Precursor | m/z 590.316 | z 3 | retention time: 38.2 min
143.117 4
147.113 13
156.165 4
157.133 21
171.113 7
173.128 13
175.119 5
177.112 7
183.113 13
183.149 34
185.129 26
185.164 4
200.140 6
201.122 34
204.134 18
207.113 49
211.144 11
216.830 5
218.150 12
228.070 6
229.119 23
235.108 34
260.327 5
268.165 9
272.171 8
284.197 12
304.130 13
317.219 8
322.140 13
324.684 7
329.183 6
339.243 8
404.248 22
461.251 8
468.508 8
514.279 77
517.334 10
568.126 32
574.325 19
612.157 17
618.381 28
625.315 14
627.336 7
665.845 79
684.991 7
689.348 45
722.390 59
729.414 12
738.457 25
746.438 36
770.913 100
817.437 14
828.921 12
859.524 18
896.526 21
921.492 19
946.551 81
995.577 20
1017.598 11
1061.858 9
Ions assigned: y1 147.113; y2 218.150; y6 574.325; y7 689.348; y8 817.437; y13(2+) 665.845; y14(2+) 722.390; y15(2+) 770.913; b2 229.119; y2-H2O 200.140; y10-H2O(2+) 514.279; a2 201.122; PLG internal 268.165; PLGVEE internal 625.315
Peptide call: IDPLGVEEVKN(+0.98)GEGLAK, 98%
Elemental formula: C77H129N19O28; Theoretical neutral mass: 1767.9254 Da; Share of listed intensity explained: 40%; Backbone bonds with an ion: 8 of 16; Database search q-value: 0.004; Neutral mass: 1767.926 Da; Residues the ladder does not order: I1-D2, G5-V9, G12-L15

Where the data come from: Taxonomy: Arabidopsis thaliana. Digestion protease: trypsin.